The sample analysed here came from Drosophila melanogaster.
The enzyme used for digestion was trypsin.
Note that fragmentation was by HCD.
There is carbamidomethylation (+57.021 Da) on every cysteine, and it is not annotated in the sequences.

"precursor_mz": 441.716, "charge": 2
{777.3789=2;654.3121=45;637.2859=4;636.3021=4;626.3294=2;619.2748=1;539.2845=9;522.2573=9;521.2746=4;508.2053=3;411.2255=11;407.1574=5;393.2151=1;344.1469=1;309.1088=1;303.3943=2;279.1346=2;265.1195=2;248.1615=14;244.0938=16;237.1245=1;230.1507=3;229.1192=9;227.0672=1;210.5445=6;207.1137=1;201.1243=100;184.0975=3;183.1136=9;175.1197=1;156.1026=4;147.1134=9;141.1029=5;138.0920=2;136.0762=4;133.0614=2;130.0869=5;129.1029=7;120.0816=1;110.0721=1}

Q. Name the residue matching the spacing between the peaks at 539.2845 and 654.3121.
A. Gap of 115.0276 observed, consistent with residue mass 115.0269 for aspartate (D).

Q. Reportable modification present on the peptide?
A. No, none to report.

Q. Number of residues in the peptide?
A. It contains 7 residues.

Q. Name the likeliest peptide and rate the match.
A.
- DLDQYTK (very strong)

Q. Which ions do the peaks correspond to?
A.
y1-H2O	129.1029
y1-NH3	130.0869
Imm-Y	136.0762
y1	147.1134
a2	201.1243
b2	229.1192
y2-H2O	230.1507
internal YT-CO	237.1245
internal DQ	244.0938
y2	248.1615
internal YT	265.1195
b3	344.1469
y3-H2O	393.2151
internal DQY	407.1574
y3	411.2255
internal DQYT	508.2053
y4-H2O	521.2746
y4-NH3	522.2573
y4	539.2845
y5-H2O	636.3021
y5-NH3	637.2859
y5	654.3121

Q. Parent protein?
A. Trifunctional enzyme subunit alpha, mitochondrial (Mtpalpha, Q9V397), residues 582 to 588.